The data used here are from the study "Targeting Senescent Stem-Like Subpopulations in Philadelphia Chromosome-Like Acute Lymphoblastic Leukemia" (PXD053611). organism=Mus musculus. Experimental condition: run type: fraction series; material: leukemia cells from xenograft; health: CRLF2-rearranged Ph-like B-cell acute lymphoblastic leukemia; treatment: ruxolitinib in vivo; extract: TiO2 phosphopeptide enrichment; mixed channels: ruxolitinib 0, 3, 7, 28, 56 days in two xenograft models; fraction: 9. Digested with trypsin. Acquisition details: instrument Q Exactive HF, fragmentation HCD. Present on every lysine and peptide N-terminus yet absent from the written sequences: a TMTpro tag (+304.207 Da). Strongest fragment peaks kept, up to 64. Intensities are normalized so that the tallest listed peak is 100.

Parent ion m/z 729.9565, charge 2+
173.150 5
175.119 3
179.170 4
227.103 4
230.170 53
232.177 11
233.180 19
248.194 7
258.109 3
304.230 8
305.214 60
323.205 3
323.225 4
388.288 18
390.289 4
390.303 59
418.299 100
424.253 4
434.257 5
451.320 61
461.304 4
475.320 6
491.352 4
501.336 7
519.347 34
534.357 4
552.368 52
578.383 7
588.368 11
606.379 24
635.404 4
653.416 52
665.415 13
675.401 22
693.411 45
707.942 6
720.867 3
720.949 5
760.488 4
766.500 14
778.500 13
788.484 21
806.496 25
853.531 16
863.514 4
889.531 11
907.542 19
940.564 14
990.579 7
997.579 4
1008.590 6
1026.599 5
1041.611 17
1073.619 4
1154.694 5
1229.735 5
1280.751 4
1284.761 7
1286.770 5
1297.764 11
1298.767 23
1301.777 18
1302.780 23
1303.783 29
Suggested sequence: LTSTVTTK
Match probability: 70%
Fragment assignments: 305.214 = intact tag, 390.303 = a1, 418.299 = b1, 451.320 = y1, 491.352 = a2, 501.336 = b2-H2O, 519.347 = b2, 534.357 = y2-H2O, 552.368 = y2, 578.383 = a3, 588.368 = b3-H2O, 606.379 = b3, 635.404 = y3-H2O, 653.416 = y3, 720.949 = parent-H2O^2, 778.500 = a5, 788.484 = b5-H2O, 806.496 = b5, 853.531 = y5, 889.531 = b6-H2O, 907.542 = b6, 940.564 = y6, 990.579 = b7-H2O, 1008.590 = b7, 1041.611 = y7